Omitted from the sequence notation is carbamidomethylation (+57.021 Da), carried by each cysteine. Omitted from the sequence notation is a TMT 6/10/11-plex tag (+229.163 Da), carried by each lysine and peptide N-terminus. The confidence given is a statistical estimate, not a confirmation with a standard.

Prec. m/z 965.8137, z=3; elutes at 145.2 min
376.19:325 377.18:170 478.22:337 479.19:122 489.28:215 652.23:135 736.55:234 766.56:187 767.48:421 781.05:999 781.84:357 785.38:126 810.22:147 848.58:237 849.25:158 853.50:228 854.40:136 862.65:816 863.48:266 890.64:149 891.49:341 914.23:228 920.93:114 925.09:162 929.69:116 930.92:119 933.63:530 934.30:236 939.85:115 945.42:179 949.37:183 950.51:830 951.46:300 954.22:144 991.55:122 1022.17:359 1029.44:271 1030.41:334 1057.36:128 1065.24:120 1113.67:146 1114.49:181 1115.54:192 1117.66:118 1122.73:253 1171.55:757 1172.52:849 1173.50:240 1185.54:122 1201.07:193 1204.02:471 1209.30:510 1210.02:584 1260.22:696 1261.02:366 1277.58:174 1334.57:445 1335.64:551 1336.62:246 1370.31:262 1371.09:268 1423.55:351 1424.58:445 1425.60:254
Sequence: FTPPLEDSCFHYGFN[Deamidated]SNYLK [very weak, 30%]; or FTPPLEDSCFHYGFNSNYLK isolated at M+1 [very weak, 25%]; or FTPPLEDSCFHYGFNSN[Deamidated]YLK [very weak, 5%]
Labelled peaks under the best match: 376.19 = y1 +K; 489.28 = y2 +L; 652.23 = y3 +Y; 1115.54 = y7; 1172.52 = y8 +G; 1335.64 = y9 +Y; 810.22 = y11++ +FH; 933.63 = y13++ +SC; 991.55 = y14++ +D; 1210.02 = y18++; 1260.22 = y19++ +T; 478.22 = b2 +FT; 785.38 = b5 +PPL; 1029.44 = b7 +ED; 1423.55 = b10 +SCF; 781.05 = b11++ +H; 862.65 = b12++ +Y; 1022.17 = b15++ +GFN[Deamidated]; 1122.73 = b17++ +SN; 1204.02 = b18++ +Y; 1113.67 = b17-H2O++; 853.50 = y5 or b12-H2O++; 890.64 = y12++ or b13++; 479.19 = b2 M+1; 1173.50 = y8 M+1; 1336.62 = y9 M+1

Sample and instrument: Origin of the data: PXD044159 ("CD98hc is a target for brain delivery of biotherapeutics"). Species of origin: Homo sapiens. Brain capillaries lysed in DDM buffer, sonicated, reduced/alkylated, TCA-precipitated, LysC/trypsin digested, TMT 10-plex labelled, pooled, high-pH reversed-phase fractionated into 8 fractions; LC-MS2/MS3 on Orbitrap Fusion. The protease here was trypsin. Tandem mass spectra were obtained on Orbitrap Fusion by means of CID fragmentation. Low-resolution MS/MS; allow 0.5 m/z on fragment masses.